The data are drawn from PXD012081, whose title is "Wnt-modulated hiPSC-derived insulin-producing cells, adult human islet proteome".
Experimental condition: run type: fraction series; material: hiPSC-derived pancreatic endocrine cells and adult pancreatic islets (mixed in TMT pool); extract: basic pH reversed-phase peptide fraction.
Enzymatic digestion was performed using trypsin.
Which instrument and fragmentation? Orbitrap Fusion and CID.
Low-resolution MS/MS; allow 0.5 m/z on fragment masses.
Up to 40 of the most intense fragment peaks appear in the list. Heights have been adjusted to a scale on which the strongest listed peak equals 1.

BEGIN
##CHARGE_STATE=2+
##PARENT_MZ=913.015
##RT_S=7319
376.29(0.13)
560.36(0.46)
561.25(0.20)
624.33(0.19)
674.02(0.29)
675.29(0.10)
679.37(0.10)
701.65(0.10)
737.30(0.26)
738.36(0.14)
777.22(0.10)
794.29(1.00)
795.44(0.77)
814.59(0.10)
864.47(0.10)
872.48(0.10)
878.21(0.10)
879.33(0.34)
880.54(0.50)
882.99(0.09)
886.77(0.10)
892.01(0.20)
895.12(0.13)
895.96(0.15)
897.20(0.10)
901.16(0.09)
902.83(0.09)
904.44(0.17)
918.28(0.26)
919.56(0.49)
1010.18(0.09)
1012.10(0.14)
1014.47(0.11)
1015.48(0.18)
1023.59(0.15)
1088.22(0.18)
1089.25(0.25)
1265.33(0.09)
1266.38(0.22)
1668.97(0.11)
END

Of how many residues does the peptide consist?
Number of residues: 13.

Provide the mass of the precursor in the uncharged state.
With 1.00728 as the proton mass, (m/z − 1.00728) × 2 = 1824.015 Da.

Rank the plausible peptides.
* (tmt)-GSSYLGIPFNPSK(tmt) - almost certain, 99%

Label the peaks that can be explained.
376.29,y1
560.36,y3
918.28,y6
624.33,b4
737.30,b5
794.29,b6
1265.33,b10
1014.47,y7-NH3
674.02,y10-H2O++ or y4
561.25,y3 13C
738.36,b5 13C